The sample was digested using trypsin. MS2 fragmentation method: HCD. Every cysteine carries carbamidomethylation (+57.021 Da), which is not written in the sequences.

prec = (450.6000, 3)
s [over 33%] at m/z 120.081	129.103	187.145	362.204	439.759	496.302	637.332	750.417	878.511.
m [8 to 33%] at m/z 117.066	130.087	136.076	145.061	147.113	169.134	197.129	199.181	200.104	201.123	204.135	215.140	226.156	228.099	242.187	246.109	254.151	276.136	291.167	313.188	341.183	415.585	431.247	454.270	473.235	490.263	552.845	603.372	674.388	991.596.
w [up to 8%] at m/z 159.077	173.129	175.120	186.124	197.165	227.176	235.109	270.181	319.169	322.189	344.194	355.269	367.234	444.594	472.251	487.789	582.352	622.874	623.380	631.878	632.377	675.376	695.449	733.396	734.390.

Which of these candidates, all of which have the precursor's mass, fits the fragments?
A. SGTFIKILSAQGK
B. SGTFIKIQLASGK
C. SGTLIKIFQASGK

Candidate C, SGTLIKIFQASGK. Matched b and y ions: 8 for A, 9 for B and 17 for C.

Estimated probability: 99%
Peaks accounted for: 129.10: y1-H2O, 750.42: y7, 637.33: y6, 362.20: y4, 120.08: immonium F, 878.51: y8, 439.76: y8^2+, 496.30: y9^2+, 187.15: int TL-CO, 291.17: y3, 490.26: y5, 145.06: b2, 199.18: int LI-CO, 473.24: y5-NH3, 200.10: int QA, 242.19: int IK, 204.14: y2, 147.11: y1, 246.11: b3, 215.14: int TL, 117.07: a2, 341.18: b4-H2O, 552.85: y10^2+, 130.09: y1-NH3, 228.10: b3-H2O, 991.60: y9, 431.25: y8-NH3^2+, 454.27: b5-H2O, 276.14: int FQ, 197.13: int TL-H2O, 603.37: y11^2+, 623.38: y12-H2O^2+ isotope, 695.45: b7-H2O, 632.38: y12^2+ isotope, 472.25: y5-H2O, 344.19: y4-H2O, 444.59: parent-H2O^3+, 186.12: y2-H2O, 622.87: y12-H2O^2+, 733.40: y7-NH3, 227.18: int LI, 631.88: y12^2+, 159.08: int GT, 355.27: int LIK, 319.17: y6^2+, 487.79: y9-NH3^2+